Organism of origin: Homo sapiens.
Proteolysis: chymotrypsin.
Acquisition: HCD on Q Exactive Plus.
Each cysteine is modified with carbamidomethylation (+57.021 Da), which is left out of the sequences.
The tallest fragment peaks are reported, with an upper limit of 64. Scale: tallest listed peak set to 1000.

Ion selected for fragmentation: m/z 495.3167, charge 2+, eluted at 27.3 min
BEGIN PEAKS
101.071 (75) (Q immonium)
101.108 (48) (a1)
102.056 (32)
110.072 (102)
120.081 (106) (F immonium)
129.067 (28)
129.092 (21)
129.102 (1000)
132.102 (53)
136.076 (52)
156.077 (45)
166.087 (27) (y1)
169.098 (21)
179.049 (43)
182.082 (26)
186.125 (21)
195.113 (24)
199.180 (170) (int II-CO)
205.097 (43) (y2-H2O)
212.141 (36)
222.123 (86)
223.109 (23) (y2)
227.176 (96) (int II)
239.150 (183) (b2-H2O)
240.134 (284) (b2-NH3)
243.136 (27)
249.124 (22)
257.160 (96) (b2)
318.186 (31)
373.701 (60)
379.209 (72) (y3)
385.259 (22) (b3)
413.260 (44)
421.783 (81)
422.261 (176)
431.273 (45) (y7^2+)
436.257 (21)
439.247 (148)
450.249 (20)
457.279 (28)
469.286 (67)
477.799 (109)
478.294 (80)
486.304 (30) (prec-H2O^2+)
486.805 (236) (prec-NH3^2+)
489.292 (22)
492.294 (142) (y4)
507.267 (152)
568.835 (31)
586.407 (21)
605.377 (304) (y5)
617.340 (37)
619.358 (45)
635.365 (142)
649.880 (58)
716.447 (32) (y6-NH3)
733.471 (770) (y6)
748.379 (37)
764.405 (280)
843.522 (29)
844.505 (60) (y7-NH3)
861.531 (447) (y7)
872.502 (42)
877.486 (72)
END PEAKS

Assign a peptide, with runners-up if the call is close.
#1 KQKIIRGF - 99%